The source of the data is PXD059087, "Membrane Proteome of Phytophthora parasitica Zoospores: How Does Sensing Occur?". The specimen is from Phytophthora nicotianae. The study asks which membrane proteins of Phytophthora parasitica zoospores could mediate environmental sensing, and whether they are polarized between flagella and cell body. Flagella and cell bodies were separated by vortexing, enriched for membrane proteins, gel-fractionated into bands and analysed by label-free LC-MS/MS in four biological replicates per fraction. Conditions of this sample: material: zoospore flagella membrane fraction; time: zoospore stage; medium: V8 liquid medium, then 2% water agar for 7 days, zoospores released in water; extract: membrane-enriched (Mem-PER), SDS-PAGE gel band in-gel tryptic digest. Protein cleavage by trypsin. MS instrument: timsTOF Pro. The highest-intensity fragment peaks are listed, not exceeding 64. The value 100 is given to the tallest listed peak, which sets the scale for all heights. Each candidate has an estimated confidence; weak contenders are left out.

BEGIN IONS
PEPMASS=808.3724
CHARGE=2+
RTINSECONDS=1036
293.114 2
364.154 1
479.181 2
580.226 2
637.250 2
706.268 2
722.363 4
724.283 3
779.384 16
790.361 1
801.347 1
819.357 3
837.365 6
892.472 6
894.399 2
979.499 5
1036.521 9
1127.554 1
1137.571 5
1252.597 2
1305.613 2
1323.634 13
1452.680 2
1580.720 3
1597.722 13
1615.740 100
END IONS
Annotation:
1615.74,precursor
779.38,y(7)
1323.63,y(13)
1036.52,y(10)
892.47,y(8)
837.37,b(8)
1137.57,y(11)
979.50,y(9)
722.36,y(6)
819.36,b(8)-H2O
724.28,b(7)
894.40,b(9)
1452.68,y(14)
293.11,b(2)
706.27,b(7)-H2O
479.18,b(4)
637.25,b(6)
580.23,b(5)
1252.60,y(12)
1305.61,y(13)-H2O
364.15,b(3)
Peptide: YEADTGSLGGNNVYR - firm
Monoisotopic mass: 1614.7274 Da
Mass error: +1.8 ppm
Cleavages seen: 9 of 14
Stretches of unproven order: G10-R15